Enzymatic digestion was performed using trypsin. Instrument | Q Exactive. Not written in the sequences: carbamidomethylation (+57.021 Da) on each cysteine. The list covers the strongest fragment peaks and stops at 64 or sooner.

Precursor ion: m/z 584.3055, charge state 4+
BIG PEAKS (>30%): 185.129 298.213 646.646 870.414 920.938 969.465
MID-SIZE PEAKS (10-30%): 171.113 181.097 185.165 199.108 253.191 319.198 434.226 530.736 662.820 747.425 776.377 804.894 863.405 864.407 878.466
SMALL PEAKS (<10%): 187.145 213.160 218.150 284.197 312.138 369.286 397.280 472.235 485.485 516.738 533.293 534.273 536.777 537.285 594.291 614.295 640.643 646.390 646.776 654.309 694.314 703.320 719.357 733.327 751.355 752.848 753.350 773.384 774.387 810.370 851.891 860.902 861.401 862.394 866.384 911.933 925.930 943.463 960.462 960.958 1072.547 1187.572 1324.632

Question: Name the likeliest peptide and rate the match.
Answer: IALVPTMGNLHDGHMTLVDTAK
How sure: 0.99

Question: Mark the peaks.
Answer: [(218.150, "y2"), (319.198, "y3"), (434.226, "y4"), (533.293, "y5"), (747.425, "y7"), (878.466, "y8"), (1072.547, "y10"), (536.777, "y10^2"), (1187.572, "y11"), (594.291, "y11^2"), (1324.632, "y12"), (662.820, "y12^2"), (719.357, "y13^2"), (776.377, "y14^2"), (804.894, "y15^2"), (870.414, "y16^2"), (920.938, "y17^2"), (614.295, "y17^3"), (969.465, "y18^2"), (646.646, "y18^3"), (185.129, "b2"), (298.213, "b3"), (397.280, "b4"), (654.309, "y12-NH3^2"), (861.401, "y16-H2O^2"), (911.933, "y17-H2O^2"), (960.462, "y18-H2O^2"), (960.958, "y18-NH3^2"), (369.286, "a4"), (171.113, "internal PT-CO"), (181.097, "internal PT-H2O"), (185.165, "internal LV-CO"), (199.108, "internal PT"), (213.160, "internal LV"), (284.197, "internal ALV"), (537.285, "y10^2+i")]